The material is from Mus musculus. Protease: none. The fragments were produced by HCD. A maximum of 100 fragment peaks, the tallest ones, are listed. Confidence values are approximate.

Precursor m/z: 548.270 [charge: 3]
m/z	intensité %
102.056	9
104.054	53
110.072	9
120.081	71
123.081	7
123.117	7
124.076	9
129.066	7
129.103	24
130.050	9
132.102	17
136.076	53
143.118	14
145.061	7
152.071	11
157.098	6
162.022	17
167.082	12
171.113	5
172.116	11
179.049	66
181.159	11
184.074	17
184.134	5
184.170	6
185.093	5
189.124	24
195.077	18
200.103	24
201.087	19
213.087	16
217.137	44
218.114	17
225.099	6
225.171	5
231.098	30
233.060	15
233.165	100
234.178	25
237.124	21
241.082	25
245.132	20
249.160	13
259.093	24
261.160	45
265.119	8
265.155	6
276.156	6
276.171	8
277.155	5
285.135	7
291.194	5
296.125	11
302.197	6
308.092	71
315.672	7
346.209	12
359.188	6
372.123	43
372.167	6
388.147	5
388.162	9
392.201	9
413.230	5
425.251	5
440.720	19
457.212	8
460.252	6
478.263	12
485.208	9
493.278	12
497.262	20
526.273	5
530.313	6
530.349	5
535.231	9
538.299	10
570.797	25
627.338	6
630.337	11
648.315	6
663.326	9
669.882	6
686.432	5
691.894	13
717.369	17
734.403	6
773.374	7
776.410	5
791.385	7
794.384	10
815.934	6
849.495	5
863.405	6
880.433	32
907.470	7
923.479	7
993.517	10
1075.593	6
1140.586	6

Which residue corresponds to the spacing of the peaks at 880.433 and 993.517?
The peaks are 113.084 apart, matching leucine or isoleucine (L/I) with residue mass 113.084.

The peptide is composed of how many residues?
The peptide is 13 residues long.

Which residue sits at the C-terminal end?
Alanine, written A.

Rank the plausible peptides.
EEMLFIYSHFKQA
ID confidence: confident

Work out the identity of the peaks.
120.081 is immonium F, 104.054 is immonium M, 136.076 is immonium Y, 372.123 is b3-H2O, 880.433 is y7, 231.098 is a2, 570.797 is y9 2+, 241.082 is b2-H2O, 200.103 is y2-H2O, 259.093 is b2, 497.262 is y8 2+, 201.087 is y2-NH3, 440.720 is y7 2+, 218.114 is y2, 717.369 is y6, 346.209 is y3, 493.278 is y4, 630.337 is y5, 993.517 is y8, 485.208 is b4-H2O, 535.231 is internal YSHF, 102.056 is a1, 392.201 is internal MLF, 110.072 is immonium H, 388.162 is internal YSH, 315.672 is y5 2+, 863.405 is y7-NH3, 627.338 is y10 2+, 359.188 is y6 2+, 1140.586 is y9, 372.167 is internal SHF, 413.230 is internal HFK

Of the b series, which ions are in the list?
b2.

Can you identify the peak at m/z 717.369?
The identity of the m/z 717.369 peak is y6: the last 6 residues (SHFKQA), charge 1+.